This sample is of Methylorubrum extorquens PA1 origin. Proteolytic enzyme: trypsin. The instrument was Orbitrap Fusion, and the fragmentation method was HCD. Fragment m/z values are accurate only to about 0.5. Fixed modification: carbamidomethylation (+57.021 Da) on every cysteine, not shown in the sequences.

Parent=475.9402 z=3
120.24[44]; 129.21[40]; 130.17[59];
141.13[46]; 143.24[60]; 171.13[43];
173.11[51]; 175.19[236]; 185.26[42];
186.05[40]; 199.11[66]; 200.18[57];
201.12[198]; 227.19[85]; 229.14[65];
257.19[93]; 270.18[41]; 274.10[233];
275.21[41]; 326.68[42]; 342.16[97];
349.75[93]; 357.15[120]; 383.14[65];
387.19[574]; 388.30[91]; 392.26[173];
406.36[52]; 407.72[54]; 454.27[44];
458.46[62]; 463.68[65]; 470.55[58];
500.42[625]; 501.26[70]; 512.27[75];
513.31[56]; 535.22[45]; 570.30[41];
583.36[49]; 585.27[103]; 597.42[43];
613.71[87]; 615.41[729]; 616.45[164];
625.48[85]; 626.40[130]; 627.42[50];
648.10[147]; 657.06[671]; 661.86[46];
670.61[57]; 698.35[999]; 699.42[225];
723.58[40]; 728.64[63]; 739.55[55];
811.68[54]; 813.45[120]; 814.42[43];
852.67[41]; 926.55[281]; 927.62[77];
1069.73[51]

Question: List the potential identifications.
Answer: LSRPEDIDLLVR
How sure: very strong, 99%
Also possible: none found

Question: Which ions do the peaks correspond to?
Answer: {"173.11": "a2+", "175.19": "y1+", "201.12": "b2+", "257.19": "y2-NH3+", "274.10": "y2+", "349.75": "b6++", "357.15": "b3+", "387.19": "y3+", "388.30": "y3+ isotope", "406.36": "b7++", "454.27": "b4+", "463.68": "b8++", "500.42": "y4+", "501.26": "y4+ isotope", "535.22": "y9++", "583.36": "b5+", "597.42": "y5-H2O+", "613.71": "y10++", "615.41": "y5+", "616.45": "y5+ isotope", "626.40": "b11++", "648.10": "y11-H2O++", "657.06": "y11++", "698.35": "b6+", "699.42": "b6+ isotope", "728.64": "y6+", "926.55": "b8+", "927.62": "b8+ isotope", "1069.73": "y9+"}

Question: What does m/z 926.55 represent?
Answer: Ion b8+ is the peak at m/z 926.55: the first 8 residues (LSRPEDID), charge 1+.

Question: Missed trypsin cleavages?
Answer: None present.

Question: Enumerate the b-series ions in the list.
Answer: b2, b3, b4, b5, b6, b7, b8 and b11.